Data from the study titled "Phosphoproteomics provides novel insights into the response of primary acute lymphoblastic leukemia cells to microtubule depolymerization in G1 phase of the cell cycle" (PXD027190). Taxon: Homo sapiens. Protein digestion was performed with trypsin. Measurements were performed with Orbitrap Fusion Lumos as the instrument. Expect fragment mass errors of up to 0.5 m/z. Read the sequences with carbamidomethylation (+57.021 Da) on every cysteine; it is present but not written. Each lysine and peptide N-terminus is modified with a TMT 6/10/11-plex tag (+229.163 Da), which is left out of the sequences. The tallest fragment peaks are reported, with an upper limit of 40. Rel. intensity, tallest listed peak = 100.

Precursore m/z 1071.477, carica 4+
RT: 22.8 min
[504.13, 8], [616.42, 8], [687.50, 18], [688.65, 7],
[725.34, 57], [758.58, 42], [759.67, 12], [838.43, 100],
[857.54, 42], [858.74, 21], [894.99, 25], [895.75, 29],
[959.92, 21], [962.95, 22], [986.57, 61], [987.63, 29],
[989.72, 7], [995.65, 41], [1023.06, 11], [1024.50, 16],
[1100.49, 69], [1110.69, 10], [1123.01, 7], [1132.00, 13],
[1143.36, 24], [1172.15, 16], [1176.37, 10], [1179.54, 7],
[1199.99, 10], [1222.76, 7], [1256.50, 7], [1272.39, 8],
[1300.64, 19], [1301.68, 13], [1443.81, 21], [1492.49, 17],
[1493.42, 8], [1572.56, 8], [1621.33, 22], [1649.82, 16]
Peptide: EGEAAAVEGPCPSQES(ph)LSQEENPEPTEDERSEEK - outside chance / EGEAAAVEGPCPS(ph)QESLSQEENPEPTEDERSEEK - outside chance / EGEAAAVEGPCPSQESLS(ph)QEENPEPTEDERSEEK - outside chance
Positional isomers that this scan does not fully resolve.
Protein match: RNA N(6)-adenosine-methyltransferase METTL16 (METTL16, Q86W50) | Protein positions: 438-471
Assigned peaks, taking the likeliest candidate: 504.13 (y6^2+), 725.34 (y10^2+), 894.99 (y13^2+ +NPE), 1132.00 (y17^2+), 1443.81 (y22^2+), 1492.49 (y23^2+ +P), 616.42 (b4), 687.50 (b5 +A), 758.58 (b6 +A), 857.54 (b7 +V), 986.57 (b8 +E), 1300.64 (b11 +GPC), 1222.76 (y19-H3PO4^2+), 1256.50 (b22-H3PO4^2+), 962.95 (y22^3+ or b17-H3PO4^2+), 688.65 (b5 13C), 759.67 (b6 13C), 858.74 (b7 13C), 987.63 (b8 13C), 1301.68 (b11 13C)